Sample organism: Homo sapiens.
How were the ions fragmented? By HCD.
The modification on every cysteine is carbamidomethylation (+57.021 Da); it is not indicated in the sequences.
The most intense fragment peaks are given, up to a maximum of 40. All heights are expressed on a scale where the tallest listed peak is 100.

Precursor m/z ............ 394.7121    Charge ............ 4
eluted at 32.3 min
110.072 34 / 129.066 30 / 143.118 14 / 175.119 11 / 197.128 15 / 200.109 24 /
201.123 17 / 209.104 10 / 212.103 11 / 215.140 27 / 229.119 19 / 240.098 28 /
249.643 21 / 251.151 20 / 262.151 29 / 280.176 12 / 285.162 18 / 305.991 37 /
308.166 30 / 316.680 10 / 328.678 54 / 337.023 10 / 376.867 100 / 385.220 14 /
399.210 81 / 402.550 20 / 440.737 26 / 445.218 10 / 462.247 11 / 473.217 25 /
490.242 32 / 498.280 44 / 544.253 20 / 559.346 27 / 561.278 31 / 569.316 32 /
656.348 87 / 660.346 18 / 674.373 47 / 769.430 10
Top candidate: EQLHAVEISAVHSR
P(correct): 0.99
Modified residues: none; Chemical formula: C67H110N22O22; Precursor error: +1.8 ppm; Share of listed intensity explained: 61%; Bond coverage: 8 of 13; From protein: Tudor-interacting repair regulator protein (NUDT16L1, Q9BRJ7); Species: Homo sapiens; Measured neutral mass: 1574.819 Da; Order taken from the database: E1-L3, H4-E7
Ions assigned:
175.12  y1
262.15  y2
399.21  y3
200.11  y3^2
498.28  y4
249.64  y4^2
569.32  y5
285.16  y5^2
656.35  y6
328.68  y6^2
769.43  y7
385.22  y7^2
402.55  y11^3
440.74  y8-18^2
240.10  b2-18
490.24  b4-18
561.28  b5-18
660.35  b6-18
201.12  internal IS
209.10  internal HA
229.12  internal VE
251.15  internal LH
110.07  imm(H)